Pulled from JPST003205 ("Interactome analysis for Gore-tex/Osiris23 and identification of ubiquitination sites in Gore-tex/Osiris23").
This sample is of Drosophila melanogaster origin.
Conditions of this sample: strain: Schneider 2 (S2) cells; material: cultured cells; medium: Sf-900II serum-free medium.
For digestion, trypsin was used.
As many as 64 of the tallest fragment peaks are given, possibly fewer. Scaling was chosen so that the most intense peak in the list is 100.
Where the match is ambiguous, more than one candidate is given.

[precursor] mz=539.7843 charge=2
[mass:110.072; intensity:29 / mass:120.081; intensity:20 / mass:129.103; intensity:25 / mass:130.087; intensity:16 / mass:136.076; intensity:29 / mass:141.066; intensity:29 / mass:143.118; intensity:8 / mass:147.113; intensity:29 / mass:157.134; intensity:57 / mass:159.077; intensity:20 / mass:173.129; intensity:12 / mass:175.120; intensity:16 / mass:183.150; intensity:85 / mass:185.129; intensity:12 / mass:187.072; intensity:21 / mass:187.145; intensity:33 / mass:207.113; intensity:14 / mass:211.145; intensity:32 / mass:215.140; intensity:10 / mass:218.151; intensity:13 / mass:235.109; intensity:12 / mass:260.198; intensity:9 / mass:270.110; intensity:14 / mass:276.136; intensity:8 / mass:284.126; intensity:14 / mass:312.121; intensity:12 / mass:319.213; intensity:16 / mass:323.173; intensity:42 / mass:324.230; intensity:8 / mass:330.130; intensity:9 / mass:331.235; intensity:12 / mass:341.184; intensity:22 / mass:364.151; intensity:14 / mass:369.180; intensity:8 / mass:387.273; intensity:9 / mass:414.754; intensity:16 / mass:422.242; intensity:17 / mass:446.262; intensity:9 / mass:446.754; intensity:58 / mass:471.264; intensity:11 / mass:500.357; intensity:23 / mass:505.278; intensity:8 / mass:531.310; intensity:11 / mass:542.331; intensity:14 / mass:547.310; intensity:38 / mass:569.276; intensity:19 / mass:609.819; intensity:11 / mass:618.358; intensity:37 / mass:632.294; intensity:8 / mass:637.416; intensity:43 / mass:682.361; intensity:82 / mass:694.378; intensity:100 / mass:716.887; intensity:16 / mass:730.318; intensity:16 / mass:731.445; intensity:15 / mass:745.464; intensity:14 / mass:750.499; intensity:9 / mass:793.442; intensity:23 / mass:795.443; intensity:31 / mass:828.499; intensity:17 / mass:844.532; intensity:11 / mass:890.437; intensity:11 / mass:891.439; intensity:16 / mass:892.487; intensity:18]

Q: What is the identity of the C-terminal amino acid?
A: K = lysine.

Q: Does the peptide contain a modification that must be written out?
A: Yes, record oxidation on M6.

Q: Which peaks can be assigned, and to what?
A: y5 at 682.361; y7(2+) at 446.754; y6 at 795.443; y1 at 147.113; y1-H2O at 129.103; b2 at 187.072; immonium F at 120.081; a2 at 159.077; y4 at 569.276; y3 at 422.242; y7-CH4SO at 828.499; y1-NH3 at 130.087; y7-CH4SO(2+) at 414.754; y6-CH4SO at 731.445; b3 at 284.126; internal PILM(+15.99) at 471.264; internal PIL at 324.230; y4-CH4SO at 505.278

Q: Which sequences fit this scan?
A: ADPILM(+15.99)FQK
Probability correct: 90%
Other candidates: ADPLIM(+15.99)FQK (10%)
The I/L forms fit the peaks equally well.

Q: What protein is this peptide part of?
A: Fatty acid desaturase (Desat1, Q9U972), residues 207 to 215; number of other genes with the same peptide: 3.

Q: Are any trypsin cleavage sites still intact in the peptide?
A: No site was missed.

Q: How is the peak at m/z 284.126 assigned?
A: Peak m/z 284.126 -> b3: the first 3 residues (ADP), charge 1+.